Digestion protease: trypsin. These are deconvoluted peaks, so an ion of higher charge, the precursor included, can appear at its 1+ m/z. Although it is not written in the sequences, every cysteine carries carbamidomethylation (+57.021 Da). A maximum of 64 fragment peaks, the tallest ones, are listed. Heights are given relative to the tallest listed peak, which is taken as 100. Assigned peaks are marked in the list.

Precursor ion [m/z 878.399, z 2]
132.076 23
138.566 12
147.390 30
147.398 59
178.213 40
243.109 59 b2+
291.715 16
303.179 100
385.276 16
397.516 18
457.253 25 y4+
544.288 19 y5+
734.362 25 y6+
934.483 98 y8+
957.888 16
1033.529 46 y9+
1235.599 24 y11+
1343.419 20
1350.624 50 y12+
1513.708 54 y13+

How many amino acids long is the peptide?
Number of residues: 15.

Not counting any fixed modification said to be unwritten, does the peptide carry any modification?
Yes. To report: oxidation to kynurenine on W10.

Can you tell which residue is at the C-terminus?
The residue is arginine (R).

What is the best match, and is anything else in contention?
NQYDSDVTVW(kyn)SPQGR
Est. probability: 90%

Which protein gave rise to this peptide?
Proteasome subunit alpha type-1 (SFRICE_031615, A0A2H1WGV2, Spodoptera frugiperda), residues 34 to 48; it is shared, with other genes numbering 3.

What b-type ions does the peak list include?
b2.

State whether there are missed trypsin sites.
Zero missed sites.

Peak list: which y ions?
y4, y5, y6, y8, y9, y11, y12 and y13.